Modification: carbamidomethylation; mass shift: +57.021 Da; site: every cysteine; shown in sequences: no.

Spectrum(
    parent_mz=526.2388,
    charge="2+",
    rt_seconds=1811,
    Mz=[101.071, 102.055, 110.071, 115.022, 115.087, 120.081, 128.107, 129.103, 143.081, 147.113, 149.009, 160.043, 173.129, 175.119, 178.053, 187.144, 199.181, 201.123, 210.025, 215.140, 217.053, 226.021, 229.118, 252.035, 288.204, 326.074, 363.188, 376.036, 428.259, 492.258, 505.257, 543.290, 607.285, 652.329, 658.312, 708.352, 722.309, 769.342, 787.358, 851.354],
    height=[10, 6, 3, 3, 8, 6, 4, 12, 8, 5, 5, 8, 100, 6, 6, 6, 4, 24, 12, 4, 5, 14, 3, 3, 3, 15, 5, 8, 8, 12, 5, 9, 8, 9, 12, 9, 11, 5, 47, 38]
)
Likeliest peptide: TVEDN[Deamidated]GM[Oxidation]LR [confident]
Modifications: deamidation on N5 and oxidation on M7
Molecular formula: C41H70N12O18S
Theoretical neutral mass: 1050.4652 Da
Precursor neutral mass: 1050.463 Da
Fragment ions: immonium E (102.055); a2 (173.129); y1 (175.119); b2 (201.123); internal-VE (229.118); y2 (288.204); y4-CH4SO (428.259); y4 (492.258); y5-CH4SO (543.290); y5 (607.285); y6-CH4SO (658.312); y6 (722.309); y7-CH4SO (787.358); y7 (851.354)

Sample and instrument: Digestion enzyme: trypsin. How were the spectra acquired? On Q Exactive, using HCD.